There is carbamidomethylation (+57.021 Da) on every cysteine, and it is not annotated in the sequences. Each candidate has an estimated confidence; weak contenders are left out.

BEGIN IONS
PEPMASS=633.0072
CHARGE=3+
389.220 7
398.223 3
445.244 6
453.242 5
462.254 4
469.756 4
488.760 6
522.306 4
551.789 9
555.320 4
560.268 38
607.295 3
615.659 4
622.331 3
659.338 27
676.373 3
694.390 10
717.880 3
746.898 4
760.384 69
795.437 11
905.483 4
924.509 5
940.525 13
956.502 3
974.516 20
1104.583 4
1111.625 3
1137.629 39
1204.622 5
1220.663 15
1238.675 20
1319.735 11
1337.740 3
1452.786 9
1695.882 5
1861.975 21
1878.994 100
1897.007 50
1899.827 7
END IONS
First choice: TVHAITATQK[hydroxyisobutyryl]TVDGPSGK 0.40
Explained peaks: 760.384 (y8+), 1897.007 (prec+), 1137.629 (b10+), 560.268 (y6+), 659.338 (y7+), 974.516 (y9+), 1238.675 (b11+), 1220.663 (b11-H2O+), 1319.735 (b12-H2O+), 795.437 (b8+), 694.390 (b7+), 551.789 (y10++), 1452.786 (b13+), 389.220 (b8-H2O++), 445.244 (y5+), 453.242 (b9-H2O++), 746.898 (b14-NH3++), 905.483 (b9-H2O+), 522.306 (b5+), 462.254 (b9++), 1337.740 (b12+), 717.880 (b13-H2O++), 676.373 (b7-H2O+), 398.223 (b8++), 956.502 (y9-H2O+)

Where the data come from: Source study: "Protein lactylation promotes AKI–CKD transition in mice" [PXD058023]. Sampled organism(s): Mus musculus. Experimental condition: material: kidney. Digestion of the proteins employed trypsin. Tandem mass spectra were obtained on timsTOF Pro. Fragment m/z values are singly charged equivalents where a charge could be assigned, and as recorded otherwise.